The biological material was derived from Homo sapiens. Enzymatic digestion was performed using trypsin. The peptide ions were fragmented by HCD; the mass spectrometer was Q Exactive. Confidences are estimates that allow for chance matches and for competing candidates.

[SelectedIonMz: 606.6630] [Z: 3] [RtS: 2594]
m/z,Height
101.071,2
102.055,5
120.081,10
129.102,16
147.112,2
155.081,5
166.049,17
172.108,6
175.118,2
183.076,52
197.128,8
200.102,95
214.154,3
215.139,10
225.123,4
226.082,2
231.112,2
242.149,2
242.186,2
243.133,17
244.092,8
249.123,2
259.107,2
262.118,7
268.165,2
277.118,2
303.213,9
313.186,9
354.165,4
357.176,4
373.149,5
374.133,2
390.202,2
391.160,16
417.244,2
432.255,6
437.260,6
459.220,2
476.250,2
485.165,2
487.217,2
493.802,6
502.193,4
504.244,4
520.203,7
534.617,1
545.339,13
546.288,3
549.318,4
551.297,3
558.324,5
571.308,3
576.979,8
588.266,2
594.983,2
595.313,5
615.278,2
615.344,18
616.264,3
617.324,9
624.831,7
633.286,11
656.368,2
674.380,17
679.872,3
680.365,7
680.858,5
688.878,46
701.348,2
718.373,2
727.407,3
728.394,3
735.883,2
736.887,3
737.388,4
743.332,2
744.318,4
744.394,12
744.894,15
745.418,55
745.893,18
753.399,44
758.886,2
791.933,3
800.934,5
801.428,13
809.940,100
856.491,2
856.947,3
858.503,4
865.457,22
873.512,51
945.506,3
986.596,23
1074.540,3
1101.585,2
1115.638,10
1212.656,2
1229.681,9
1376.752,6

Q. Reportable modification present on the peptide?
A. Yes, modified as follows: deamidation on Q7.

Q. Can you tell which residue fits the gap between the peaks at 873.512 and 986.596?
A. The two peaks differ by 113.084; this matches leucine or isoleucine (L/I), residue mass 113.084.

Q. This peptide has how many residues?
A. It contains 15 residues.

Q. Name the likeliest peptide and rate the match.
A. AQLEFNQ[+0.9840]IKAEIERK
Estimated probability: 0.99

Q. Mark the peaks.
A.
| m/z | ion |
|---|---|
| 147.112 | y1 |
| 303.213 | y2 |
| 432.255 | y3 |
| 545.339 | y4 |
| 674.380 | y5 |
| 745.418 | y6 |
| 873.512 | y7 |
| 437.260 | y7^2+ |
| 986.596 | y8 |
| 493.802 | y8^2+ |
| 1115.638 | y9 |
| 558.324 | y9^2+ |
| 1229.681 | y10 |
| 615.344 | y10^2+ |
| 1376.752 | y11 |
| 688.878 | y11^2+ |
| 753.399 | y12^2+ |
| 809.940 | y13^2+ |
| 200.102 | b2 |
| 313.186 | b3 |
| 129.102 | y1-H2O |
| 656.368 | y5-H2O |
| 727.407 | y6-H2O |
| 728.394 | y6-NH3 |
| 856.491 | y7-NH3 |
| 549.318 | y9-H2O^2+ |
| 1212.656 | y10-NH3 |
| 679.872 | y11-H2O^2+ |
| 680.365 | y11-NH3^2+ |
| 744.394 | y12-H2O^2+ |
| 800.934 | y13-H2O^2+ |
| 801.428 | y13-NH3^2+ |
| 865.457 | y14-NH3^2+ |
| 183.076 | b2-NH3 |
| 172.108 | a2 |
| 214.154 | int QL-CO |
| 215.139 | int LE-CO |
| 225.123 | int LE-H2O |
| 242.149 | int QL |
| 242.186 | int IK |
| 243.133 | int LE |
| 244.092 | int NQ[+0.9840] |
| 249.123 | int EF-CO |
| 259.107 | int EF-H2O |
| 262.118 | int FN |
| 277.118 | int EF |
| 357.176 | int NQ[+0.9840]I |
| 373.149 | int EFN-H2O |
| 390.202 | int LEF |
| 391.160 | int EFN |
| 504.244 | int LEFN |
| 520.203 | int EFNQ[+0.9840] |
| 101.071 | imm. Q |
| 102.055 | imm. E |
| 120.081 | imm. F |
| 744.894 | y12-H2O^2+ iso1 |

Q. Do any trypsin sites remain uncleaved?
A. Yes: after K9 and R14 (2 in all).